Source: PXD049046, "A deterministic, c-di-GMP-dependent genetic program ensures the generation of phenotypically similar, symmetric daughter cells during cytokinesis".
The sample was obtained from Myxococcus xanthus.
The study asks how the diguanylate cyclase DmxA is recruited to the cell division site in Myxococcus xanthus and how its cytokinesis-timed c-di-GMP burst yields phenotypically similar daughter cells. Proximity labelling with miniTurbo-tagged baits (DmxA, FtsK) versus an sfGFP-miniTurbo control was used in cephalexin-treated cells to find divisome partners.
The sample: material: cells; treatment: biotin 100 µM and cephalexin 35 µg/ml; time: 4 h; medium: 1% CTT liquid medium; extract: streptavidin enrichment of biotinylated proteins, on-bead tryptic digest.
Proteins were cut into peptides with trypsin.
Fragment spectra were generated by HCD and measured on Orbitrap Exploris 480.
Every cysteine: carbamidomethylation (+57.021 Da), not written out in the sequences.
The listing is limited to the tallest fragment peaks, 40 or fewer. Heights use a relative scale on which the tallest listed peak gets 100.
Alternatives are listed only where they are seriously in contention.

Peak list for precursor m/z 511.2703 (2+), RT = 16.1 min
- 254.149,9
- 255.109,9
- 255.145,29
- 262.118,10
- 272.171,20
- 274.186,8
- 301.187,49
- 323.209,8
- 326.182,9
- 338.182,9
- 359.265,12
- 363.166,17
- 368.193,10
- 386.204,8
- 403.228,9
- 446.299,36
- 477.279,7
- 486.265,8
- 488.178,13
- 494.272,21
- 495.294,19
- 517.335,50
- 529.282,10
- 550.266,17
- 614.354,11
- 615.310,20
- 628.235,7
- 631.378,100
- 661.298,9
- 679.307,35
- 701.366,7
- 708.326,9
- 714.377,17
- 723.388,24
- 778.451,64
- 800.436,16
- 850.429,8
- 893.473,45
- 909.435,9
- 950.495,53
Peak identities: 631.38 y6, 778.45 y7, 950.50 y9, 517.34 y5, 893.47 y8, 446.30 y4, 488.18 b5-17, 359.27 y3, 614.35 y6-17, 262.12 int. FN, 386.20 int. NASI
Assignment: AGDFNASIVK (secure, 99%)
Modified residues: none
Elemental formula: C45H72N12O15
Matched intensity: 48%
Order not shown by the fragments: I8-K10